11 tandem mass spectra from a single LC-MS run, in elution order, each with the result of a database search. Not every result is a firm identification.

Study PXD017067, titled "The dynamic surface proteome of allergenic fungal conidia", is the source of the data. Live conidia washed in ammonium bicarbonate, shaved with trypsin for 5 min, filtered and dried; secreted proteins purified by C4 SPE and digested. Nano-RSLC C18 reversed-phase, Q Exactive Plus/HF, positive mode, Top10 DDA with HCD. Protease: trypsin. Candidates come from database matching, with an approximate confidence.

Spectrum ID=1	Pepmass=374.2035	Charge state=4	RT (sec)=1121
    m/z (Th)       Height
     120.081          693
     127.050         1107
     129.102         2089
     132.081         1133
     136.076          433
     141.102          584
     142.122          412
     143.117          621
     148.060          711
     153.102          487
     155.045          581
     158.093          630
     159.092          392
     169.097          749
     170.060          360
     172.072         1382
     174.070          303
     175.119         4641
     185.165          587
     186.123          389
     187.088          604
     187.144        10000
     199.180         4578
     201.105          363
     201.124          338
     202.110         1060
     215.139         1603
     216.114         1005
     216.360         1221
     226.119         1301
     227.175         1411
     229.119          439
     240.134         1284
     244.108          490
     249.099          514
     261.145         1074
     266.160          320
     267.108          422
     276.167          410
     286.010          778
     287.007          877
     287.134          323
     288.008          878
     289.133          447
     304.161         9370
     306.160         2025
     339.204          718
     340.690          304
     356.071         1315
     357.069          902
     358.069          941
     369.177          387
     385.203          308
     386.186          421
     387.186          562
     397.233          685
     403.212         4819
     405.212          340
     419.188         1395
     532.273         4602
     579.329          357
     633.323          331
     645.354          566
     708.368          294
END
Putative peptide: GNVLEHKEAIPMR, 0.70; alternatively another sequence or form, 0.30
Fragment ions: 155.045: b2-NH3, 158.093: y1-NH3, 172.072: b2, 175.119: y1, 202.110: y3^2, 289.133: y2-NH3, 306.160: y2, 385.203: y3-H2O, 386.186: y3-NH3, 403.212: y3

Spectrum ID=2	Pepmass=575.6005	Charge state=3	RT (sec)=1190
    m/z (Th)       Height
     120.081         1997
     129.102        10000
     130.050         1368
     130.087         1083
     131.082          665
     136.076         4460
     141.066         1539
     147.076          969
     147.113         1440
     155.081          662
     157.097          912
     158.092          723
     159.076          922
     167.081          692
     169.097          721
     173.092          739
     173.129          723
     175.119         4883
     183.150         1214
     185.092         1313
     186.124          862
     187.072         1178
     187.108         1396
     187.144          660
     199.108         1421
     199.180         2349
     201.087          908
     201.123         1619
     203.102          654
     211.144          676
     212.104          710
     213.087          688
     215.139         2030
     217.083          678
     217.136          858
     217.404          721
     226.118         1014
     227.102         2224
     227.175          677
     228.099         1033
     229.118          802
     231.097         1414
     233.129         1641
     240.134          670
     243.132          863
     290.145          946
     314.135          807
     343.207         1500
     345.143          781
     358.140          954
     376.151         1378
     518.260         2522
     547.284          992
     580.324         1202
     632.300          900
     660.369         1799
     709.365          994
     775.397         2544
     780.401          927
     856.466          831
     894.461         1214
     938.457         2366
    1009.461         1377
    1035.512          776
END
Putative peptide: GTSPEMIDNAENRYK, 0.90
Fragment ions: 129.102: y1-H2O, 130.087: y1-NH3, 131.082: a2, 136.076: immonium Y, 141.066: b2-H2O, 147.076: y2-NH3^2, 147.113: y1, 159.076: b2, 228.099: b3-H2O, 580.324: y4, 709.365: y5, 780.401: y6, 1009.461: y8

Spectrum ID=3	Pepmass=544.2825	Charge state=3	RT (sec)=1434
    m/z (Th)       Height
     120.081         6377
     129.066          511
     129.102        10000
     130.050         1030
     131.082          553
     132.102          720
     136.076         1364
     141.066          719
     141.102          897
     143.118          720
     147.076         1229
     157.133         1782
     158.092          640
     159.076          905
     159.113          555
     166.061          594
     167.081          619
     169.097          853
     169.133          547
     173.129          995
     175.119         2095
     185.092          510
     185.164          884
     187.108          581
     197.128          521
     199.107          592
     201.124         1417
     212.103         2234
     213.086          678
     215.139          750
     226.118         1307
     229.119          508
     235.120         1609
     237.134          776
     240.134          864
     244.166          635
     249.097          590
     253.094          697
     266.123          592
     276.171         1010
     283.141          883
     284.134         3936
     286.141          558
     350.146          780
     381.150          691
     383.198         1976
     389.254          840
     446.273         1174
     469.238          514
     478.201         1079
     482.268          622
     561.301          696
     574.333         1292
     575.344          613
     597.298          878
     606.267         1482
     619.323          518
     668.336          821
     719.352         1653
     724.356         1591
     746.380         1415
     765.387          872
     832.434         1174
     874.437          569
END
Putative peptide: FKIPHDGAPADVVHQ, 0.99
Fragment ions: 120.081: immonium F, 129.066: y1-H2O, 130.050: y1-NH3, 147.076: y1, 226.118: GAP internal, 240.134: APA internal, 266.123: y2-H2O, 276.171: b2, 284.134: y2, 286.141: ADV internal, 350.146: PHD internal, 381.150: HDGA internal, 383.198: y3, 389.254: b3, 478.201: PHDGA internal, 482.268: y4, 597.298: y5, 619.323: PADVVH internal, 668.336: y6, 765.387: y7

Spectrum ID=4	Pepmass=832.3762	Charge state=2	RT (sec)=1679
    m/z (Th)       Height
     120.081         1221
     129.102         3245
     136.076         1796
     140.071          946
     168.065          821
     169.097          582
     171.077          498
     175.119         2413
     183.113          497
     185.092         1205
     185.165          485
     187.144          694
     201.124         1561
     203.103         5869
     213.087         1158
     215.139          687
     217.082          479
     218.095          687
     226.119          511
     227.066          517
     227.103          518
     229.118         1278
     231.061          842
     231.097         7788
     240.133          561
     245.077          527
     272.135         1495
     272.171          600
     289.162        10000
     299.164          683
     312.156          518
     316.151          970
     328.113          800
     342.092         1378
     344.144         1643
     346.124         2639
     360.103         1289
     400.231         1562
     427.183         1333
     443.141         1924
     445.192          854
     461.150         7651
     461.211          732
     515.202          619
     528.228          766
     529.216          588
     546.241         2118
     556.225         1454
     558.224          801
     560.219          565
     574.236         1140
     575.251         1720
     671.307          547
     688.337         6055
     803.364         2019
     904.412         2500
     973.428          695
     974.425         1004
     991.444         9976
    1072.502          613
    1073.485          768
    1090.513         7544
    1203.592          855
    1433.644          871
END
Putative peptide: TEDDIVSTDLNGDNR, 0.99
Fragment ions: 175.119: y1, 201.124: DI-CO internal, 203.103: a2, 213.087: b2-H2O, 217.082: TD internal, 227.066: ED-H2O internal, 229.118: DI internal, 231.061: DD internal, 231.097: b2, 245.077: ED internal, 272.135: y2-NH3, 289.162: y2, 328.113: b3-H2O, 342.092: EDD-H2O internal, 344.144: DDI internal, 346.124: b3, 360.103: EDD internal, 443.141: b4-H2O, 461.150: b4, 461.211: y4, 546.241: a5, 556.225: b5-H2O, 558.224: y5-NH3, 574.236: b5, 575.251: y5, 671.307: y6-NH3, 688.337: y6, 803.364: y7, 904.412: y8, 973.428: y9-H2O, 974.425: y9-NH3, 991.444: y9, 1072.502: y10-H2O, 1073.485: y10-NH3, 1090.513: y10, 1203.592: y11, 1433.644: y13

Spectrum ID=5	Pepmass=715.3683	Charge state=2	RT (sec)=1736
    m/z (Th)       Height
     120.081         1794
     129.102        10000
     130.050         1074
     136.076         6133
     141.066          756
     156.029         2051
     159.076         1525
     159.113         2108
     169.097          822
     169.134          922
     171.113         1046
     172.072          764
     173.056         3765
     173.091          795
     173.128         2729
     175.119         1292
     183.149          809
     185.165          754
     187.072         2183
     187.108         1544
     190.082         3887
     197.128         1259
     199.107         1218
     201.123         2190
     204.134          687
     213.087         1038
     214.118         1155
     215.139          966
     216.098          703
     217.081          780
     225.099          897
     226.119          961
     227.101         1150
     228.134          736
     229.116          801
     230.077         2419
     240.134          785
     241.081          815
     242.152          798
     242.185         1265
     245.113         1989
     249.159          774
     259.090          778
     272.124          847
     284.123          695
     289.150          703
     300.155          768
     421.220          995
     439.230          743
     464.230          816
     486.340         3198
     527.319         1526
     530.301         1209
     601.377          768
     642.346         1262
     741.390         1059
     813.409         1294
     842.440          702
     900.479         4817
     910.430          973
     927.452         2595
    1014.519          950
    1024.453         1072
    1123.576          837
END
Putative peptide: GEIKVDGNNLTVNG, 0.99
Fragment ions: 159.076: a2, 172.072: y2-H2O, 173.056: y2-NH3, 187.072: b2, 190.082: y2, 272.124: y3-NH3, 289.150: y3, 300.155: b3, 464.230: b9^2, 527.319: b5, 642.346: b6, 813.409: b8, 910.430: b9-NH3, 927.452: b9, 1123.576: b11-H2O

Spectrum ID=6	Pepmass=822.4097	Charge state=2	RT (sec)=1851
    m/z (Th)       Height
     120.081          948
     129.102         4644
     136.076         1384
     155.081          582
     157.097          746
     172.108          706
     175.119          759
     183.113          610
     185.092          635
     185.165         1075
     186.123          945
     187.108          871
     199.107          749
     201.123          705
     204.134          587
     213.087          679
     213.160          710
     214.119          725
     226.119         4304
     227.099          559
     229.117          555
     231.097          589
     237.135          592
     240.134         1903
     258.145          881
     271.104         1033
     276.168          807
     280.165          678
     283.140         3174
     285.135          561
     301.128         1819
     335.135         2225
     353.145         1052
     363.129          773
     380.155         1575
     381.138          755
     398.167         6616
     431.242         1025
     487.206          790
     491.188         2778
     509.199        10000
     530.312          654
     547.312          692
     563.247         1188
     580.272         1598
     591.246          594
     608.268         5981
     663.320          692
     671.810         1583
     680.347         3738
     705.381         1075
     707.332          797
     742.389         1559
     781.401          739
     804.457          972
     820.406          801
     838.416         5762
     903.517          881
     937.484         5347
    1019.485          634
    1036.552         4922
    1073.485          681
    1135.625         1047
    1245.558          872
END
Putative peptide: VLSPPEEQLEDETR at M+2, 0.40; alternatively another sequence or form, 0.60
Fragment ions: 175.119: y1, 185.165: a2, 213.160: b2, 276.168: y2, 671.810: y11^2, 1245.558: y10

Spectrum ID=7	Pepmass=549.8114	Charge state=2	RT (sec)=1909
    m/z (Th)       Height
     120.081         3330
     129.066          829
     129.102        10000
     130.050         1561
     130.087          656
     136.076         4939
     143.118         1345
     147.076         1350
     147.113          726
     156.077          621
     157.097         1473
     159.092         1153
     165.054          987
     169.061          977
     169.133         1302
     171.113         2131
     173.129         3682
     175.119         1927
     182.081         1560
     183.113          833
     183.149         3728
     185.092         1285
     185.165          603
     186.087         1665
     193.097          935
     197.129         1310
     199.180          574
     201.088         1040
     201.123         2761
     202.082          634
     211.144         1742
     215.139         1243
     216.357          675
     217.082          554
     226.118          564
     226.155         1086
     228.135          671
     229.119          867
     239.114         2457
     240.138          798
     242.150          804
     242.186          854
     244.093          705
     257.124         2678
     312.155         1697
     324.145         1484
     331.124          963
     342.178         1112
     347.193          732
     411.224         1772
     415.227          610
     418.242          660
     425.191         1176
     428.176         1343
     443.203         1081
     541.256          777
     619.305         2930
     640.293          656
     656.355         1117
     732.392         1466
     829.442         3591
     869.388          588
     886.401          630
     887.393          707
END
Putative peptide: IGVPLSEVER, 0.99
Fragment ions: 143.118: a2, 171.113: b2, 175.119: y1, 242.186: a3, 415.227: y7^2, 619.305: y5, 732.392: y6, 829.442: y7

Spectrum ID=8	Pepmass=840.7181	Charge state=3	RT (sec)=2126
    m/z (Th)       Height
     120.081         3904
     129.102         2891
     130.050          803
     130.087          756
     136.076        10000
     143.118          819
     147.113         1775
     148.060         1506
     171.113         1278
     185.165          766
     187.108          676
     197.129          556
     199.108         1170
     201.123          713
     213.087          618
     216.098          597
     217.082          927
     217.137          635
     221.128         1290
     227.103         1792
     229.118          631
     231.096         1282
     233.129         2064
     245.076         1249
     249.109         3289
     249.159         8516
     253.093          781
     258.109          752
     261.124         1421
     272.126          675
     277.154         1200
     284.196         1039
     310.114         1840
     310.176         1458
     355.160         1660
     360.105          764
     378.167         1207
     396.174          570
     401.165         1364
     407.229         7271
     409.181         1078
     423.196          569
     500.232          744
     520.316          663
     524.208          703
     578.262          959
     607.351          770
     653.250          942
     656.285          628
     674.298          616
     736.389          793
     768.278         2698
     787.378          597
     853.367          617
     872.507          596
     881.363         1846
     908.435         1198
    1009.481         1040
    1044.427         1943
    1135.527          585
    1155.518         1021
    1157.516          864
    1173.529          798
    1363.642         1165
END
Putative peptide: YIDEDVGHDIPEQTGDESLPYK, 0.99
Fragment ions: 129.102: y1-H2O, 130.087: y1-NH3, 136.076: immonium Y, 147.113: y1, 199.108: PE-CO internal, 201.123: SL internal, 217.082: ES internal, 227.103: PE internal, 229.118: ID internal, 233.129: PY-CO internal, 245.076: DE internal, 249.159: a2, 253.093: HD internal, 258.109: EQ internal, 261.124: PY internal, 272.126: DVG internal, 277.154: b2, 310.114: GHD internal, 310.176: y2, 355.160: PEQ internal, 360.105: DED internal, 401.165: EDVG internal, 407.229: y3, 409.181: DVGH internal, 423.196: GHDI internal, 520.316: y4, 607.351: y5, 736.389: y6, 787.378: y14-H2O^2, 908.435: y8, 1009.481: y9, 1044.427: b9, 1157.516: b10, 1363.642: y12

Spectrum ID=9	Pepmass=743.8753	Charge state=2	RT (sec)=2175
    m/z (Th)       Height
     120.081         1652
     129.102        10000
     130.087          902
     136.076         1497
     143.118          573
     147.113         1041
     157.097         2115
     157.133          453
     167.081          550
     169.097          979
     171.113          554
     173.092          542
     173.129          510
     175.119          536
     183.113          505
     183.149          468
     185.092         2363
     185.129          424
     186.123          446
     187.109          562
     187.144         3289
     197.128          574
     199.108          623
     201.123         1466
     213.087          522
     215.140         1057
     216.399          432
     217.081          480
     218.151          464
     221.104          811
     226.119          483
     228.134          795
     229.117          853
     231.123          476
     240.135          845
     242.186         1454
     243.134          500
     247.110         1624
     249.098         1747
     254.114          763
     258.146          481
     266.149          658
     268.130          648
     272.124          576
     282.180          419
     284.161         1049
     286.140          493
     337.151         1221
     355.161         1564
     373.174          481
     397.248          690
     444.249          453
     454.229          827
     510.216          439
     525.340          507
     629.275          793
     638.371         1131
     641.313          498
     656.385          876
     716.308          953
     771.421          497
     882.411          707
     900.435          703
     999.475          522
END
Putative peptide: SPSTVEDPSVLKMP, 0.80; alternatively another sequence or form, 0.20
Fragment ions: 157.097: a2, 167.081: b2-H2O, 185.092: b2, 247.110: y2, 254.114: b3-H2O, 266.149: PSV-H2O internal, 268.130: PST-H2O internal, 272.124: b3, 284.161: PSV internal, 286.140: PST internal, 355.161: b4-H2O, 373.174: b4, 397.248: PSVL internal, 454.229: b5-H2O, 525.340: PSVLK internal, 629.275: PSTVED internal, 656.385: y6-H2O, 716.308: b7, 999.475: b10

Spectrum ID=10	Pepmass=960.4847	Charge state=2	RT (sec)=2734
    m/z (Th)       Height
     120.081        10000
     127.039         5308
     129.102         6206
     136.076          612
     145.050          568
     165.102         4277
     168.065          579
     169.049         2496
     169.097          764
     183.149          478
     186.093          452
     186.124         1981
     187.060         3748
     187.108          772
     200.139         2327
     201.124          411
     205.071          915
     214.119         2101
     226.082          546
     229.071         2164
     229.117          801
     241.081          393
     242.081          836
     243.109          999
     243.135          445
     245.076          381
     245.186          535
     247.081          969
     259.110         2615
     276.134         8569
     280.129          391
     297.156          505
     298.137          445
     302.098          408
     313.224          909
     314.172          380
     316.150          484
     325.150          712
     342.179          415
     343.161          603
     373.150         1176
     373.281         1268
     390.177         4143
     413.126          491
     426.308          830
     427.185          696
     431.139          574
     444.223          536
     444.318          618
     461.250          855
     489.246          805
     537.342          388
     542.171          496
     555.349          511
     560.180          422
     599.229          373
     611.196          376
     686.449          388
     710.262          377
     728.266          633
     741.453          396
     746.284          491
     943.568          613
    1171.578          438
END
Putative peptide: FQNVEGDEESVELAKIL, 0.90
Fragment ions: 120.081: immonium F, 245.186: y2, 259.110: b2-NH3, 276.134: b2, 302.098: EGD internal, 313.224: LAK internal, 314.172: ELA internal, 316.150: ESV internal, 325.150: NVE-H2O internal, 342.179: QNV internal, 343.161: NVE internal, 373.150: b3-NH3, 373.281: y3, 390.177: b3, 426.308: y4-H2O, 431.139: EGDE internal, 444.318: y4, 461.250: a4, 489.246: b4, 686.449: y6

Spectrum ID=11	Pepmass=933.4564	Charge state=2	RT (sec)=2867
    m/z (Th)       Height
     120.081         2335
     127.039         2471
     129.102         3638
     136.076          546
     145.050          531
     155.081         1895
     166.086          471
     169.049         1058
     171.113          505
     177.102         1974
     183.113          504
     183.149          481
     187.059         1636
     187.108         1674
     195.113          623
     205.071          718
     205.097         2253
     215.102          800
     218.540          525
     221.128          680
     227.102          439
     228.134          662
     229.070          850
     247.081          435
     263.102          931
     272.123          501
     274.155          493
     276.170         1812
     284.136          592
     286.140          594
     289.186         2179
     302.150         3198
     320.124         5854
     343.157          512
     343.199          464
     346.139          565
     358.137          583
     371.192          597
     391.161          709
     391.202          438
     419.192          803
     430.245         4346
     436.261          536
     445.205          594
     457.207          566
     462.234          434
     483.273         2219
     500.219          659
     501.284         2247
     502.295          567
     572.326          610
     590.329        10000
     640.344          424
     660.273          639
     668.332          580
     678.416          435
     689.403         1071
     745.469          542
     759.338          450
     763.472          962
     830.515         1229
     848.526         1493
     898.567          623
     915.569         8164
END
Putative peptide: GFDVAGMEGVDVVPGFKAA, 0.85; alternatively another sequence or form, 0.15
Fragment ions: 120.081: immonium F, 177.102: a2, 205.097: b2, 228.134: VAG internal, 272.123: GVD internal, 286.140: DVA internal, 289.186: y3, 302.150: PGF internal, 320.124: b3, 371.192: GVDV internal, 419.192: b4, 430.245: PGFK internal, 501.284: PGFKA internal, 590.329: y6, 689.403: y7